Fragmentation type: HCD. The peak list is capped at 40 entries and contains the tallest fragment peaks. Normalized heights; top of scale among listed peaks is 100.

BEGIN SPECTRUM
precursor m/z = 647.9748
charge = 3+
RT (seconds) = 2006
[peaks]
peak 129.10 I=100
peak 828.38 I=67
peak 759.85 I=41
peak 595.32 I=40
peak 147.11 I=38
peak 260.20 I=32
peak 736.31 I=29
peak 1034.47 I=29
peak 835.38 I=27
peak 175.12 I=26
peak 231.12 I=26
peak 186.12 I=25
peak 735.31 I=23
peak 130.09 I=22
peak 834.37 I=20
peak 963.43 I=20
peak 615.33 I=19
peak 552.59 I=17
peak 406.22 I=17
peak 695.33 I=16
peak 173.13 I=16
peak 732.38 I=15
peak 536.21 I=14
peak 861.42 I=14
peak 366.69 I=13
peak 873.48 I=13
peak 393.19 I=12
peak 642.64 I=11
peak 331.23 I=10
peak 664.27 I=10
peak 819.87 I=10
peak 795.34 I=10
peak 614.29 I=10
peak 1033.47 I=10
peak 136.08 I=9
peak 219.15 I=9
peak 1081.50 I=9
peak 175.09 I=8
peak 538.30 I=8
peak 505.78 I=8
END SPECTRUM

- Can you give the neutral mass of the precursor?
  Neutral mass: 1940.903 Da; formula: (m/z − 1.00728) × 3.

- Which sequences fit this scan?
  TGKHEERQDEHGYISR
Confidence in the match: 99%

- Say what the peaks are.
  175.12 y1 | 538.30 y4 | 595.32 y5 | 732.38 y6 | 366.69 y6 2+ | 861.42 y7 | 695.33 y11 2+ | 759.85 y12 2+ | 828.38 y13 2+ | 552.59 y13 3+ | 614.29 y15 3+ | 1081.50 b9 | 819.87 y13-NH3 2+ | 406.22 b4-H2O | 136.08 immonium Y